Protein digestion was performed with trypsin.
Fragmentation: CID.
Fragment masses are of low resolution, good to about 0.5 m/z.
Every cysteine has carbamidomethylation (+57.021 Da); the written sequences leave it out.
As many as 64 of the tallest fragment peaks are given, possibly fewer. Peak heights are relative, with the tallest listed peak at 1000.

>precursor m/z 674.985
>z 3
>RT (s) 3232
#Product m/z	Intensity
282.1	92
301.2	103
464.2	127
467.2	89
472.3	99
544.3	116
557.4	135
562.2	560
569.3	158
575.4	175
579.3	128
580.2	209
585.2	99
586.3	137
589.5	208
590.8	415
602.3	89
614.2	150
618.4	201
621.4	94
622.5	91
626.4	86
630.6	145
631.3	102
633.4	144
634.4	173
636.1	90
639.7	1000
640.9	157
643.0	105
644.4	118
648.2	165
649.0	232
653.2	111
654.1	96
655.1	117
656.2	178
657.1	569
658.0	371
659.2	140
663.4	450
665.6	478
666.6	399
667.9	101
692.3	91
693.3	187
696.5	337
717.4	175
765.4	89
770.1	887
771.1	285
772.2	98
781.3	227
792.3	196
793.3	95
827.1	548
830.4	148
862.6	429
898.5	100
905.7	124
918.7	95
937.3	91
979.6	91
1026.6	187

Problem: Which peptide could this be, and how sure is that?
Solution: EGIANFRPSDEDLDYPGK
Probability: 99%

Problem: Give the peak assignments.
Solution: b3-H2O 282.1, y3 301.2, y4 464.2, b5-H2O 467.2, b10++ 544.3, y5 579.3, b6-H2O 614.2, y11++ 618.4, y6 692.3, y12++ 696.5, y13++ 770.1, y14++ 827.1, y15++ 862.6

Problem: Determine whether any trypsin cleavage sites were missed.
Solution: Zero.

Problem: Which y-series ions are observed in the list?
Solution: y3, y4, y5, y6, y11, y12, y13, y14 and y15.